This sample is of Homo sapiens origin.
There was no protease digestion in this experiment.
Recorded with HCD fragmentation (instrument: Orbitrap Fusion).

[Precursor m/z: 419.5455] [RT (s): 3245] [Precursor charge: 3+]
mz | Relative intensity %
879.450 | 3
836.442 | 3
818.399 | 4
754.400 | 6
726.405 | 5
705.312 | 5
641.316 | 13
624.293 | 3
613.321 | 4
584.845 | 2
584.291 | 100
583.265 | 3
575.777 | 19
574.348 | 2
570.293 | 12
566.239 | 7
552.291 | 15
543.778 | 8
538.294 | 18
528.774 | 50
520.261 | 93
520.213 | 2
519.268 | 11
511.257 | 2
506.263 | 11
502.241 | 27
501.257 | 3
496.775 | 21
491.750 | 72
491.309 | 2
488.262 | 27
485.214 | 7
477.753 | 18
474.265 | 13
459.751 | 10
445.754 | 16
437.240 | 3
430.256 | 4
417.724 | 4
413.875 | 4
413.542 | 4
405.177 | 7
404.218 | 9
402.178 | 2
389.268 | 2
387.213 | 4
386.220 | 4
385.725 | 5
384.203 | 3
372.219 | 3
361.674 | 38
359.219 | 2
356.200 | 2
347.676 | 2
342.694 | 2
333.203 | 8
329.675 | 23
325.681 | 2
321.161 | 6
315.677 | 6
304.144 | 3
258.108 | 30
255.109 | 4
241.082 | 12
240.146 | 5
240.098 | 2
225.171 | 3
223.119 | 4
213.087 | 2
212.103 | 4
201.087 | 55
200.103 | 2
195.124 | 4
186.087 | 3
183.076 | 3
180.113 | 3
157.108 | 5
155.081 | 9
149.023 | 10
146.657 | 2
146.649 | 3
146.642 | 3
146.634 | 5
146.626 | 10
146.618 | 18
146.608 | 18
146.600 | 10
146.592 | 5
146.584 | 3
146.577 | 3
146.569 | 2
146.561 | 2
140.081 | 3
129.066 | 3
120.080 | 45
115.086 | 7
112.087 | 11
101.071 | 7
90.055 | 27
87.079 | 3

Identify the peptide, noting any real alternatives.
RM(+15.99)FDRIFGQA - near certain, 99%

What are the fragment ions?
90.055 y1, 304.144 b2, 566.239 b4, 361.674 b5^2+, 491.750 b7^2+, 520.261 b8^2+, 584.291 b9^2+, 200.103 y2-H2O, 201.087 y2-NH3, 258.108 y3-NH3, 405.177 y4-NH3, 240.146 b2-CH4SO, 387.213 b3-CH4SO, 502.241 b4-CH4SO, 705.312 b5-NH3, 818.399 b6-NH3, 511.257 b8-H2O^2+, 575.777 b9-NH3^2+, 413.542 precursor-H2O^3+, 186.087 int. GQ, 101.071 Imm-Q, 112.087 Imm-R-NH3, 120.080 Imm-F, 413.875 precursor-H2O^3+ isotope

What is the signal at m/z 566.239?
m/z 566.239 corresponds to b4, i.e. the first 4 residues (RMFD), charge 1+.

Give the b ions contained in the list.
b2, b4, b5, b7, b8 and b9.

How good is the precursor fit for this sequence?
The m/z should be 419.5450 in theory, so the error is +1.2 ppm.